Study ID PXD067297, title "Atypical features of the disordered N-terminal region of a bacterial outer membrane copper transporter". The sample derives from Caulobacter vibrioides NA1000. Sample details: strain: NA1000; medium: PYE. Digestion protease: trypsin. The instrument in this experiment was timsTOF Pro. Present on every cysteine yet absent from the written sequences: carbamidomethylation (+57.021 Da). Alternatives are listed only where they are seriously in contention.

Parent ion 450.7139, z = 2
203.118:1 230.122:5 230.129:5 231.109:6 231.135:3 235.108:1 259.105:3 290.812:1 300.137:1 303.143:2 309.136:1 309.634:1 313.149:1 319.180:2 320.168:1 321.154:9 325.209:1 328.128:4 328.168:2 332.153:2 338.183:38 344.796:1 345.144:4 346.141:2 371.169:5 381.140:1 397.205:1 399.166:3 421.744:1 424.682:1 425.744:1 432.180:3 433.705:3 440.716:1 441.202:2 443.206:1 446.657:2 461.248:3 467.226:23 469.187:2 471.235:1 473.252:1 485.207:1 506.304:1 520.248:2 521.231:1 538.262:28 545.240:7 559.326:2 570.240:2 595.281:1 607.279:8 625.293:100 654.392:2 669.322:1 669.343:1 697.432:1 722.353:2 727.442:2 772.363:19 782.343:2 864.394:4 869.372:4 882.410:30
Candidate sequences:
1. QFSAEYR	very high, 99%
Modified residues: none
Theoretical neutral mass: 899.4137 Da
Matched intensity: 65%
Backbone bonds with an ion: 5 of 6
From protein: TonB-dependent receptor (CCNA_00210, A0A0H3C4Q2)
Order not shown by the fragments: Y6-R7
Marked peaks:
- 235.108: internal-FS
- 259.105: b2-NH3
- 313.149: y5^2
- 321.154: y2-NH3
- 338.183: y2
- 346.141: b3-NH3
- 467.226: y3
- 520.248: y4-H2O
- 521.231: y4-NH3
- 538.262: y4
- 545.240: b5-H2O
- 607.279: y5-H2O
- 625.293: y5
- 772.363: y6